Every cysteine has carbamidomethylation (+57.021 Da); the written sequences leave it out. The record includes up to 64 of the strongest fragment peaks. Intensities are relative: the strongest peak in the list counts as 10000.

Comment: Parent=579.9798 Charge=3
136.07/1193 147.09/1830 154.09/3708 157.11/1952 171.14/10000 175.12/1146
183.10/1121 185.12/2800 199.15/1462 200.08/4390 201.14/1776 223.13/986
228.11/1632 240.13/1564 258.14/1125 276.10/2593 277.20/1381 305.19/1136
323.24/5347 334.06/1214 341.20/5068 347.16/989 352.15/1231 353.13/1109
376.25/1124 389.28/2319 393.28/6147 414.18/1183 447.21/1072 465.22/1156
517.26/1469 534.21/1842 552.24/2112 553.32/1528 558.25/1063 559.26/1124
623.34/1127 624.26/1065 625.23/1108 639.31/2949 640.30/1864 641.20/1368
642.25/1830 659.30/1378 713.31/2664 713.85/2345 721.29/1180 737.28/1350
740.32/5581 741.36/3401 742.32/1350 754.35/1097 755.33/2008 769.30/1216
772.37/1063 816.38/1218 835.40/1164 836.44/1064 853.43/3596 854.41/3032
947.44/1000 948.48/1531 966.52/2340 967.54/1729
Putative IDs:
#1 NLSDQTLLLTSYLEK 99%
Molecular formula: C77H128N18O27 | Calculated monoisotopic mass: 1736.9196 Da | Neutral mass: 1736.918 Da
What each peak is:
740.32	y6
200.08	a2
853.43	y7
741.36	y6 M+1
639.31	y5
276.10	y2
966.52	y8
389.28	y3
552.24	y4
534.21	y4-H2O
147.09	y1
642.25	b6-NH3
967.54	y8 M+1
228.11	b2
659.30	b6
136.07	imm Y
258.14	y2-H2O
754.35	b7-H2O
558.25	b5
772.37	b7

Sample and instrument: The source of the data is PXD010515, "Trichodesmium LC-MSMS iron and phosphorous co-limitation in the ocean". Species sampled: Trichodesmium erythraeum IMS101. Recorded for this sample: strain: IMS101. The proteins had been digested by trypsin. Spectra were acquired on Orbitrap Fusion. MS2 resolution: low (0.5 m/z tolerance).